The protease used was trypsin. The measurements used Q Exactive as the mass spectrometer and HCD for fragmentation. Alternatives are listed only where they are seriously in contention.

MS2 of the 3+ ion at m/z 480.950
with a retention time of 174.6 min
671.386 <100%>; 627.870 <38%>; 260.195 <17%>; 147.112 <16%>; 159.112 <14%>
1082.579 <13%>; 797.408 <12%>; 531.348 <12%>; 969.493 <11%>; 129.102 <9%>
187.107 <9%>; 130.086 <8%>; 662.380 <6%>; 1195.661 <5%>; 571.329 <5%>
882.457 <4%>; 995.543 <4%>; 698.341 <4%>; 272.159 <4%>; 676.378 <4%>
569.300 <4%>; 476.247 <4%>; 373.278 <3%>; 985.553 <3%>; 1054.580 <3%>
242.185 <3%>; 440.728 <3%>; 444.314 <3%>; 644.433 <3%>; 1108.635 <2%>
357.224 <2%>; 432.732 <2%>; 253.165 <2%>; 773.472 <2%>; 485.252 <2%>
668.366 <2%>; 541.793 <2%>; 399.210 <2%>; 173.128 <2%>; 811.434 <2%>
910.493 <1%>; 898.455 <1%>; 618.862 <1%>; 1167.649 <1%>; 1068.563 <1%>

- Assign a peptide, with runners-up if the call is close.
    VSIRPDEISAILK (prob. 99%)

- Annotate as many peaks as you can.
  y1 +K (147.11), y2 +L (260.20), y3 +I (373.28), y4 +A (444.31), y5 +S (531.35), y6 +I (644.43), y7 +E (773.47), y9 +PD (985.55), y10++ +R (571.33), y11++ +I (627.87), y12++ +S (671.39), b2 +VS (187.11), b6 (668.37), b7 +E (797.41), b7++ (399.21), b8 +I (910.49), b10 +SA (1068.56), y1-H2O (129.10), y1-NH3 (130.09), y2-H2O (242.19), y11-H2O++ (618.86), y12-H2O++ (662.38), a2 (159.11), ISA internal (272.16), SIR internal (357.22)

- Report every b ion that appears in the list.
  b2, b6, b7, b8 and b10.